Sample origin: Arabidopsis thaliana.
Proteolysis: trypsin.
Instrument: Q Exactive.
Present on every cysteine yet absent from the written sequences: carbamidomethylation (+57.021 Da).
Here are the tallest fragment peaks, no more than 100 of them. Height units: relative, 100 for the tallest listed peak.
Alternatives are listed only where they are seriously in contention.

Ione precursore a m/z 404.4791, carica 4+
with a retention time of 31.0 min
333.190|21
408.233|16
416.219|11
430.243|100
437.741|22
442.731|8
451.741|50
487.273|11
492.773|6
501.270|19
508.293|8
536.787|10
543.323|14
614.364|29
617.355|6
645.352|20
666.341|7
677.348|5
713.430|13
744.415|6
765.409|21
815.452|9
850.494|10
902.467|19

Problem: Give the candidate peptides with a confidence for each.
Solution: {"AWTGHLVHVAIPASR": 0.99}

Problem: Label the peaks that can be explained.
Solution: 430.243 is y4, 451.741 is b8++, 614.364 is y6, 765.409 is b7, 333.190 is y3, 902.467 is b8, 501.270 is b9++, 543.323 is y5, 713.430 is y7, 536.787 is b10++, 850.494 is y8, 442.731 is b8-H2O++, 666.341 is b6

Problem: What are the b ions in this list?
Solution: b6, b7, b8, b9 and b10.

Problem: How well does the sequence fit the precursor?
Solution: The theoretical value, m/z 404.4770, yields a relative error of +5.1 ppm.

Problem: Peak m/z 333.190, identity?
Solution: Ion y3 is the peak at m/z 333.190: the last 3 residues (ASR), charge 1+.

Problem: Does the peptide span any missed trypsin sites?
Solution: Zero missed sites.